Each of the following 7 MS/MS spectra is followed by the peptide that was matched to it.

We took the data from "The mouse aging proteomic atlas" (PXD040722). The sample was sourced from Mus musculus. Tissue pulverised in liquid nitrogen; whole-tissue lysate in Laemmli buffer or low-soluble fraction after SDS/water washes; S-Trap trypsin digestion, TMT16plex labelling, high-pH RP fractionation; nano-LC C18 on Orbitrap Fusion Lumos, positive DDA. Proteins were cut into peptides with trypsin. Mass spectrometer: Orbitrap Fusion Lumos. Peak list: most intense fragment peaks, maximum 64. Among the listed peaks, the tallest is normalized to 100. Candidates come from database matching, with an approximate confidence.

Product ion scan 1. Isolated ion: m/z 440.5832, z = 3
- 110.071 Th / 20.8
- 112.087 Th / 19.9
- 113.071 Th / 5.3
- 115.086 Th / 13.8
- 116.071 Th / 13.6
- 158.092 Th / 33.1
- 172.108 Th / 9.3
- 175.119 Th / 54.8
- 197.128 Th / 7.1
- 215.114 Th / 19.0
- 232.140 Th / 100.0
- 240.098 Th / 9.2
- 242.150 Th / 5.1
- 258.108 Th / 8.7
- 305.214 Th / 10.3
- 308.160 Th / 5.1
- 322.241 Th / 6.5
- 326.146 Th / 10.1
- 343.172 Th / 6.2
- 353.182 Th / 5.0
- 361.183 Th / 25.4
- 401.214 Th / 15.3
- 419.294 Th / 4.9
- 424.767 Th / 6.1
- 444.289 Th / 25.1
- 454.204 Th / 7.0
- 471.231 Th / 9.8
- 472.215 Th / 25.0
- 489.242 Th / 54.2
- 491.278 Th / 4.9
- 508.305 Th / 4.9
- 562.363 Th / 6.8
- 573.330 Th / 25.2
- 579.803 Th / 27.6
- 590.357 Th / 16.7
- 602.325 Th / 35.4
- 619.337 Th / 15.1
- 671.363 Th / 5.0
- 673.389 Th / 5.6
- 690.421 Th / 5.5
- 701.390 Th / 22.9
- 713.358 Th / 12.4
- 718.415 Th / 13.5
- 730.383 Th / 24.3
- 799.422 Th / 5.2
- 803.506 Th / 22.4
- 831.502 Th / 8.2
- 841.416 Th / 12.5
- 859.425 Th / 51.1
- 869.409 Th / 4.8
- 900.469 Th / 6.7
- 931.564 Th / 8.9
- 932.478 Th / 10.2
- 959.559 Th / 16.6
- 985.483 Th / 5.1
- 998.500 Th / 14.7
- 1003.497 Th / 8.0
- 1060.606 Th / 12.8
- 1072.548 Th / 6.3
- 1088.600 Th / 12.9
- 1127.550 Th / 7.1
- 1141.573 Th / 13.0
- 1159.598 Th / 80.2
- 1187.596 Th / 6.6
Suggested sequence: [TMTpro]-REQIQEGR
Chance of being right: 0.99
Precursor error: -0.0 ppm
Intensity explained: 64%
Precursor neutral mass: 1318.728 Da
Stretches of unproven order: none
Fragment matches: 112.087 (Imm-R-17), 158.092 (y1-17), 175.119 (y1), 215.114 (y2-17), 232.140 (y2), 240.098 (internal EQ-18), 242.150 (internal QI), 258.108 (internal EQ), 305.214 (tag ion), 343.172 (y3-18), 361.183 (y3), 471.231 (y4-18), 472.215 (y4-17), 489.242 (y4), 562.363 (a2), 573.330 (b2-17), 590.357 (b2), 602.325 (y5), 690.421 (a3), 701.390 (b3-17), 713.358 (y6-17), 718.415 (b3), 730.383 (y6), 803.506 (a4), 831.502 (b4), 841.416 (y7-18), 859.425 (y7), 931.564 (a5), 959.559 (b5), 1060.606 (a6), 1088.600 (b6)

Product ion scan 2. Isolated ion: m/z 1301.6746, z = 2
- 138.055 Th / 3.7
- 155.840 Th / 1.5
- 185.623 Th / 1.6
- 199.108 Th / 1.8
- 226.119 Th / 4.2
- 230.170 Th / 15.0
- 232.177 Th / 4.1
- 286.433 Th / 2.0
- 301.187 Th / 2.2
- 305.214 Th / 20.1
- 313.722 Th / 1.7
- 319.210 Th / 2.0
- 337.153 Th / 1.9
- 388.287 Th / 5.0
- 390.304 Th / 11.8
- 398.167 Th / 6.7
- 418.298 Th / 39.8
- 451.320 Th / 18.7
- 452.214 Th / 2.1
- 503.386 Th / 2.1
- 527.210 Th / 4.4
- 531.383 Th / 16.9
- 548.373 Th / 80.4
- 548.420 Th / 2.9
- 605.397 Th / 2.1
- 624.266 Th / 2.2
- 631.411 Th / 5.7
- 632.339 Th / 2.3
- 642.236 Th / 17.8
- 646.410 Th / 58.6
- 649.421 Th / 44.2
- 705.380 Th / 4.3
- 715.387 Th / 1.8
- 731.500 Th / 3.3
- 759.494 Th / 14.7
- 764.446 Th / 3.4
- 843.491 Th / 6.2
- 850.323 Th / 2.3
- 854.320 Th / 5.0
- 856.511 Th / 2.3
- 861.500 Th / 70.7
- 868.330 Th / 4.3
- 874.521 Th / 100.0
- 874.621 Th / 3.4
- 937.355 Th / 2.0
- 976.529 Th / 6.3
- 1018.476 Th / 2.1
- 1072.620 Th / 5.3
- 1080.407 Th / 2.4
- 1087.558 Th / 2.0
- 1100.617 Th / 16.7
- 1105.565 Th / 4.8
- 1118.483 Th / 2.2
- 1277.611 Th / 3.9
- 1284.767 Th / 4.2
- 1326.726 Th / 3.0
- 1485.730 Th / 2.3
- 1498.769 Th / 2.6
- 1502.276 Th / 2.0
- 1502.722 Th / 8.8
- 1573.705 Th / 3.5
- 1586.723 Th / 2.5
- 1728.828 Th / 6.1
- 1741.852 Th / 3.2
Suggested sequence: [TMTpro]-LLDLDPEPQGDEDPDTPK[TMTpro]
Chance of being right: 0.99
Precursor error: +1.5 ppm
Intensity explained: 86%
Precursor neutral mass: 2601.335 Da
Stretches of unproven order: P6-E7, P8-Q9, G10-D11
Fragment matches: 199.108 (internal TP), 226.119 (internal PQ), 305.214 (tag ion), 390.304 (a1), 398.167 (internal PQGD), 418.298 (b1), 451.320 (y1), 452.214 (internal PEPQ), 503.386 (a2), 527.210 (internal PQGDE), 531.383 (b2), 548.373 (y2), 624.266 (internal PEPQGD), 631.411 (y3-18), 642.236 (internal PQGDED), 646.410 (b3), 649.421 (y3), 731.500 (a4), 759.494 (b4), 764.446 (y4), 843.491 (y5-18), 856.511 (b5-18), 861.500 (y5), 874.521 (b5), 976.529 (y6), 1072.620 (a7), 1087.558 (y7-18), 1100.617 (b7), 1105.565 (y7), 1277.611 (y9), 1502.722 (y11), 1728.828 (y13), 1741.852 (b13)

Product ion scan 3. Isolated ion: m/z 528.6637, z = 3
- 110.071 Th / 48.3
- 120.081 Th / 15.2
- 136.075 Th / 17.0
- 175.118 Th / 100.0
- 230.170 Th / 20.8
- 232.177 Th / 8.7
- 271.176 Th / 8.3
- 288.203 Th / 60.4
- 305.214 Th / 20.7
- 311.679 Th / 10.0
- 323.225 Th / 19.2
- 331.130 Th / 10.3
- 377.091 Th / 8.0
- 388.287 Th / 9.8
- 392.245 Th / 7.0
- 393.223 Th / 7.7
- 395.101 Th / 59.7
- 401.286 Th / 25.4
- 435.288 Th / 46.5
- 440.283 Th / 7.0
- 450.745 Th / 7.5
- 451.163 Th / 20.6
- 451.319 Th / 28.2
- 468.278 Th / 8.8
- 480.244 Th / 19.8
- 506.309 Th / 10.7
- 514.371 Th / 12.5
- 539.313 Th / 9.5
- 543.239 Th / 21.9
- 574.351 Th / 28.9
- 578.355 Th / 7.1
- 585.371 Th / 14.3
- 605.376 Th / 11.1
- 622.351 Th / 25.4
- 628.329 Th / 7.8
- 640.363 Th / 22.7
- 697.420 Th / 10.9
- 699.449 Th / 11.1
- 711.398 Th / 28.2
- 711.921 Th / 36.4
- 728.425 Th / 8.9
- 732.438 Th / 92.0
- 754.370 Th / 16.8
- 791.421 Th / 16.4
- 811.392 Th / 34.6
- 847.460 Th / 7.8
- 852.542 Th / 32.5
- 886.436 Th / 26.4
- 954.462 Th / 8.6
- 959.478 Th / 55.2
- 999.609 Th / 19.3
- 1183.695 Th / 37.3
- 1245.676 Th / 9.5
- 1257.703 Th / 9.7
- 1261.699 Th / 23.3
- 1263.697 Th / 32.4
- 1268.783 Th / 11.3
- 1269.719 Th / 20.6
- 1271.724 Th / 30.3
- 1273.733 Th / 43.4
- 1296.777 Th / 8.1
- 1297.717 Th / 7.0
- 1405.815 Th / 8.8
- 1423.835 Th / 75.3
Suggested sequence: [TMTpro]-K[TMTpro]DFPSILR
Chance of being right: 0.99
Precursor error: +0.0 ppm
Intensity explained: 30%
From protein: Myeloid differentiation primary response protein MyD88 (Myd88, P22366)
Residues: 262-269
Precursor neutral mass: 1582.969 Da
Stretches of unproven order: P4-S5
Fragment matches: 120.081 (Imm-F), 175.118 (y1), 271.176 (y2-17), 288.203 (y2), 305.214 (tag ion), 401.286 (y3), 585.371 (y5), 732.438 (y6), 847.460 (y7), 852.542 (b2), 999.609 (b3), 1183.695 (b5), 1268.783 (a6), 1296.777 (b6)

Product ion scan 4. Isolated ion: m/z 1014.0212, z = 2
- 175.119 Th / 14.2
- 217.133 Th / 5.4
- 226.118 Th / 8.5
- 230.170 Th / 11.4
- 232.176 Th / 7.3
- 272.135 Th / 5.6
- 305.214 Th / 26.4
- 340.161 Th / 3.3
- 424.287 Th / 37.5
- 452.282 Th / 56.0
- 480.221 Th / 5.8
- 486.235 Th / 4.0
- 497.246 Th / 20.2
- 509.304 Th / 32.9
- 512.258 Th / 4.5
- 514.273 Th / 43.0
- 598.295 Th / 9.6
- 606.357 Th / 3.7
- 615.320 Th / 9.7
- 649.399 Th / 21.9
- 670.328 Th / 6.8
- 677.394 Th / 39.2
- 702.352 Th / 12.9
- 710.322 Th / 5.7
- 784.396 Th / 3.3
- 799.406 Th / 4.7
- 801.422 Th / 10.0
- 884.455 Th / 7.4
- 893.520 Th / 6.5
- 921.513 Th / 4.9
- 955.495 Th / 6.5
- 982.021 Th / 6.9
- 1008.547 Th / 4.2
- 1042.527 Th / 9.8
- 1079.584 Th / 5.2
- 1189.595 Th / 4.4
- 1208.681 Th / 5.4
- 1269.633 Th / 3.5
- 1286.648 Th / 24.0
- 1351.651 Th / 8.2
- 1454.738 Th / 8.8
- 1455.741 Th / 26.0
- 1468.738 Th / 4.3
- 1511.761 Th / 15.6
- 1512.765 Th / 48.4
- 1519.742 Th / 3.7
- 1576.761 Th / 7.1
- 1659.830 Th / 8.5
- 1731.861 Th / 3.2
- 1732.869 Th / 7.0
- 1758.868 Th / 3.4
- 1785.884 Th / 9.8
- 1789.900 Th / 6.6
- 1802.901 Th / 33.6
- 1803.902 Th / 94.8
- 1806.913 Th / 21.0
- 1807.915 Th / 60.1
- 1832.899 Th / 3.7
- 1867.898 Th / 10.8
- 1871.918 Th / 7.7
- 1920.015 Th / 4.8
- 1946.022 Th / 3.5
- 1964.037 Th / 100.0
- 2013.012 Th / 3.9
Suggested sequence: [TMTpro]-FGPAPFSAM[Oxidation]VSTPQNR
Chance of being right: 0.90
Competing matches: [TMTpro]-FGPAPFSSMVSTPQNR [0.05]
The evidence is split between these peptides.
Precursor error: +0.6 ppm
Intensity explained: 46%
From protein: Chitinase-like protein 3 (Chil3, O35744)
Residues: 101-116
Precursor neutral mass: 2026.028 Da
Stretches of unproven order: P5-F6, P13-N15
Fragment matches, assuming the first: 175.119 (y1), 226.118 (internal GPA), 272.135 (y2-17), 305.214 (tag ion), 340.161 (internal PQN), 424.287 (a1), 452.282 (b1), 497.246 (y4-17), 509.304 (b2), 514.273 (y4), 598.295 (y5-17), 606.357 (b3), 615.320 (y5), 649.399 (a4), 677.394 (b4), 702.352 (y6), 784.396 (y7-17), 801.422 (y7), 884.455 (y8-64), 893.520 (a6), 921.513 (b6), 955.495 (y9-64), 982.021 (parent-64^2), 1008.547 (b7), 1042.527 (y10-64), 1079.584 (b8), 1189.595 (y11-64), 1286.648 (y12-64), 1454.738 (y14-64), 1511.761 (y15-64)

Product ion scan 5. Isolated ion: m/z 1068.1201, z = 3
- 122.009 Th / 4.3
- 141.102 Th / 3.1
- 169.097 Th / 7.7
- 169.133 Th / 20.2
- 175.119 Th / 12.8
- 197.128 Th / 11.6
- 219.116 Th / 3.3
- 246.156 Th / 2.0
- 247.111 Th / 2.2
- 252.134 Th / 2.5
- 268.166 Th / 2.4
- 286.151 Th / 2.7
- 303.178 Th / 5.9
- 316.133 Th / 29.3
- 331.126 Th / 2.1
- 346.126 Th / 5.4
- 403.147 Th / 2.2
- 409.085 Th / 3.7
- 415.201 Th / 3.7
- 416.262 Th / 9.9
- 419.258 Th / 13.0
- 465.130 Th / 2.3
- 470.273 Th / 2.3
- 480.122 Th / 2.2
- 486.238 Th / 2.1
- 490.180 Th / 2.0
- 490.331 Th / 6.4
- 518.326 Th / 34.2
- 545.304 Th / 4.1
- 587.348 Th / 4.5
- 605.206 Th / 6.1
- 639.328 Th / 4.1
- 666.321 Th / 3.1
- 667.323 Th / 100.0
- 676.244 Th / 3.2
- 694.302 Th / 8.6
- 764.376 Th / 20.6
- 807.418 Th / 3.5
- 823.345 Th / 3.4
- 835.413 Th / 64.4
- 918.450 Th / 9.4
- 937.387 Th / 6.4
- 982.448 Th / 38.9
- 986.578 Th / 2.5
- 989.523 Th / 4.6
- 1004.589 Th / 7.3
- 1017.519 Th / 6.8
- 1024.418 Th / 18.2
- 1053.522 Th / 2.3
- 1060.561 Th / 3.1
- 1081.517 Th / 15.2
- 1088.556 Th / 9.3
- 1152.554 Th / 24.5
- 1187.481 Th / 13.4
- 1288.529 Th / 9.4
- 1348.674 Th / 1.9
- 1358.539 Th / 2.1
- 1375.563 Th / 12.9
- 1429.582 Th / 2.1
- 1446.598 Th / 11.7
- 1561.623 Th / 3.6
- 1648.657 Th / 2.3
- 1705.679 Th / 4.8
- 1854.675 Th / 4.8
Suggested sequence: [+304.2071]-NVC[+45.9877]PAM[+15.9949]VAPVC[+45.9877]GSDASTYSNEC[+45.9877]ELQR
Chance of being right: 0.90
From protein: Agrin (Agrn, A2ASQ1)
Residues: 95-120
Precursor neutral mass: 3201.338 Da
Fragment matches: 141.102 (internal PA-28), 169.097 (internal PA), 169.133 (internal PV-28), 175.119 (y1), 197.128 (internal PV), 219.116 (internal M[+15.9949]V-28), 247.111 (internal M[+15.9949]V), 268.166 (internal VAP), 286.151 (y2-17), 303.178 (y2), 316.133 (internal PAM[+15.9949]), 331.126 (internal SNE), 346.126 (internal VC[+45.9877]P), 403.147 (internal PVC[+45.9877]G), 409.085 (internal C[+45.9877]GSD), 415.201 (internal PAM[+15.9949]V), 416.262 (y3), 419.258 (b1), 465.130 (internal C[+45.9877]PAM[+15.9949]), 480.122 (internal SNEC[+45.9877]), 486.238 (internal PAM[+15.9949]VA), 490.180 (internal PVC[+45.9877]GS), 490.331 (a2), 518.326 (b2), 545.304 (y4), 605.206 (internal PVC[+45.9877]GSD), 639.328 (a3), 667.323 (b3), 694.302 (y5), 764.376 (b4), 807.418 (a5), 823.345 (y6), 835.413 (b5), 918.450 (b6-64), 937.387 (y7), 982.448 (b6), 1017.519 (b7-64), 1024.418 (y8), 1053.522 (a7), 1081.517 (b7), 1088.556 (b8-64), 1152.554 (b8), 1187.481 (y9), 1288.529 (y10), 1348.674 (b10), 1358.539 (y11-17), 1375.563 (y11), 1429.582 (y12-17), 1446.598 (y12), 1561.623 (y13), 1648.657 (y14), 1705.679 (y15), 1854.675 (y16)

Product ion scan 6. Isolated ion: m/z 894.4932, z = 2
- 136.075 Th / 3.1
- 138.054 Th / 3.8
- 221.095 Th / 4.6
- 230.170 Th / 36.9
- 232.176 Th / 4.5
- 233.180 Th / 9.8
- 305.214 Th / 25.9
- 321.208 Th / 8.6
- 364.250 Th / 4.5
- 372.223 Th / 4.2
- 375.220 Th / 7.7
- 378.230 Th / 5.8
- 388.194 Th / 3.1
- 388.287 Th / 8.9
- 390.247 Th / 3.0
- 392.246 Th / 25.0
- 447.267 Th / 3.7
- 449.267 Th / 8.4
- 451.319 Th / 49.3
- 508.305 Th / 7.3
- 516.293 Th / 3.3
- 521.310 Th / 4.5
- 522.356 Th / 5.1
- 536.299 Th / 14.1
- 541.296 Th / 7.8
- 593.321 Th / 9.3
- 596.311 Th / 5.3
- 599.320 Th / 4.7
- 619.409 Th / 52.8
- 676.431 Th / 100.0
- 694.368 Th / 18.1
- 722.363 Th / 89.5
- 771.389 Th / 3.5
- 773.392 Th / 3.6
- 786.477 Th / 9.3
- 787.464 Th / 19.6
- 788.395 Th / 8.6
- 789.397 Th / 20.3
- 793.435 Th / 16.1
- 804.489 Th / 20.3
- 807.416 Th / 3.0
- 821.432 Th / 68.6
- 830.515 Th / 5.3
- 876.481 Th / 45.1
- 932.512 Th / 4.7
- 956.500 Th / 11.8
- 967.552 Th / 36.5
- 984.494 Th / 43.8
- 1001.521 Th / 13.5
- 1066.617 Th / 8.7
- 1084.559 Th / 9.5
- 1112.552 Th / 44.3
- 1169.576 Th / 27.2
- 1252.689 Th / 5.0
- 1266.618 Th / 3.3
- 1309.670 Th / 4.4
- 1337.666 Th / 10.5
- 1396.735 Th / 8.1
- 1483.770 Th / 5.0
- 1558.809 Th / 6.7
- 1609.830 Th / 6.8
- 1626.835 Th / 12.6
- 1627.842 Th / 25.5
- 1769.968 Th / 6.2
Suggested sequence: [TMTpro]-SGSGEVYQGPAK[TMTpro]
Chance of being right: 0.99
Precursor error: +0.4 ppm
Intensity explained: 71%
From protein: Peroxisomal multifunctional enzyme type 2 (Hsd17b4, P51660)
Residues: 669-680
Precursor neutral mass: 1786.972 Da
Stretches of unproven order: none
Fragment matches: 136.075 (Imm-Y), 305.214 (tag ion), 364.250 (a1), 392.246 (b1), 449.267 (b2), 451.319 (y1), 508.305 (a3), 522.356 (y2), 536.299 (b3), 593.321 (b4), 619.409 (y3), 676.431 (y4), 694.368 (a5), 722.363 (b5), 787.464 (y5-17), 793.435 (a6), 804.489 (y5), 821.432 (b6), 956.500 (a7), 967.552 (y6), 984.494 (b7), 1066.617 (y7), 1084.559 (a8), 1112.552 (b8), 1169.576 (b9), 1252.689 (y9), 1266.618 (b10), 1309.670 (a11), 1337.666 (b11), 1396.735 (y11)

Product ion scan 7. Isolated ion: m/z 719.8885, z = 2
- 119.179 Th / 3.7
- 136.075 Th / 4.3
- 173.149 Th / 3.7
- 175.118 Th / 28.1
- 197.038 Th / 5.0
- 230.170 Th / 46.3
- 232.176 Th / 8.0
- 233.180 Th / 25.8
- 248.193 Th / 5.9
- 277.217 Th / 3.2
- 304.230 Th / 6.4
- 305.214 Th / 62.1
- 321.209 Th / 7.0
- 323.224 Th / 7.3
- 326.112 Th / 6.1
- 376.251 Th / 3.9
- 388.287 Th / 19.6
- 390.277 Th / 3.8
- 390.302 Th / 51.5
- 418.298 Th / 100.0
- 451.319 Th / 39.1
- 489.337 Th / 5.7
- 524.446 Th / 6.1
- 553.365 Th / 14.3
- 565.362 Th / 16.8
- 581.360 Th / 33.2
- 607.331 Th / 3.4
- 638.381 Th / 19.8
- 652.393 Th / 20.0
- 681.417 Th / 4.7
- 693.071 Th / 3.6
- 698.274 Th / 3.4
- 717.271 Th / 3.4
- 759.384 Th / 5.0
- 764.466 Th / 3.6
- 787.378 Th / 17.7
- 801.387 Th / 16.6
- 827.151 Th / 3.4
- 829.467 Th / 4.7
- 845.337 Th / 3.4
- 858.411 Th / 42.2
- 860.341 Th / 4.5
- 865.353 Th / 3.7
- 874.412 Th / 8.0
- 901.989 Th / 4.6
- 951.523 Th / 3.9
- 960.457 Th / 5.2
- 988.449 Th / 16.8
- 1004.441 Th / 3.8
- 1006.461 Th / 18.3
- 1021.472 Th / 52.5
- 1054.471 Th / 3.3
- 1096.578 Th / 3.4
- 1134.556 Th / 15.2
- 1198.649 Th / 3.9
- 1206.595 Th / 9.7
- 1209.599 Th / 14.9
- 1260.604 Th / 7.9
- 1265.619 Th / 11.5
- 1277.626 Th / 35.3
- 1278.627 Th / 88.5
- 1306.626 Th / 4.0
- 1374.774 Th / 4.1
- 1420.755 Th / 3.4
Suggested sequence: [+304.2071]-LYGC[+45.9877]SNK[+304.2071]
Chance of being right: 0.90
From protein: Scinderin (Scin, Q60604)
Residues: 616-622
Precursor neutral mass: 1437.762 Da
Fragment matches: 136.075 (Imm-Y), 305.214 (tag ion), 390.302 (a1), 418.298 (b1), 451.319 (y1), 553.365 (a2), 565.362 (y2), 581.360 (b2), 638.381 (b3), 652.393 (y3), 759.384 (a4), 787.378 (b4), 801.387 (y4), 858.411 (y5), 874.412 (b5), 960.457 (a6), 988.449 (b6), 1004.441 (y6-17), 1021.472 (y6)